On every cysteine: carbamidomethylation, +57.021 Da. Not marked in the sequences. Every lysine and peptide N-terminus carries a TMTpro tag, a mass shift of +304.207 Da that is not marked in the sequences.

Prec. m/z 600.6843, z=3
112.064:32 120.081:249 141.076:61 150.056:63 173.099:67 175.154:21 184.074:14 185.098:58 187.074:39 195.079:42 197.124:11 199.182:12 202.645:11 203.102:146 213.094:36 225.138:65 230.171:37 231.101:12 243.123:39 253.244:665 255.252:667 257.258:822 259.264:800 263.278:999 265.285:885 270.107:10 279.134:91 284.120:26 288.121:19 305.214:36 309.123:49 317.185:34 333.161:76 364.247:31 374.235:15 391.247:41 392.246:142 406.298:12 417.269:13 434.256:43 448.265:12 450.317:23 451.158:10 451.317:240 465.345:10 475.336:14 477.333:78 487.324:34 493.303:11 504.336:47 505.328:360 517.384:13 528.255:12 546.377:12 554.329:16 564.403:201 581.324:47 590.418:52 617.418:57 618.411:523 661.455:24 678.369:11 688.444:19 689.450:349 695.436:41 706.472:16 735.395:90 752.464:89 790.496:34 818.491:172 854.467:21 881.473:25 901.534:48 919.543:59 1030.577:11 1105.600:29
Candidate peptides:
* SILAETEGMLK - 99%
Modified residues: only the fixed ones
Intensity explained: 27%
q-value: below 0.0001
Precursor neutral mass: 1799.031 Da
Stretches of unproven order: none
Fragment ions:
* 451.317 = y1
* 564.403 = y2
* 695.436 = y3
* 752.464 = y4
* 392.246 = b1
* 505.328 = b2
* 618.411 = b3
* 689.450 = b4
* 818.491 = b5
* 919.543 = b6
* 1105.600 = b8
* 487.324 = b2-H2O
* 901.534 = b6-H2O
* 1030.577 = b7-H2O
* 364.247 = a1
* 477.333 = a2
* 590.418 = a3
* 661.455 = a4
* 790.496 = a5
* 305.214 = whole tag

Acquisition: The material is from Cricetulus griseus. Recorded for this sample: run type: fraction series; strain: CHO-K1 GS; material: cells; extract: tryptic peptides, high pH reversed-phase fraction; fraction: fraction 3. Digestion was done with trypsin. Measurements were performed with timsTOF Pro as the instrument.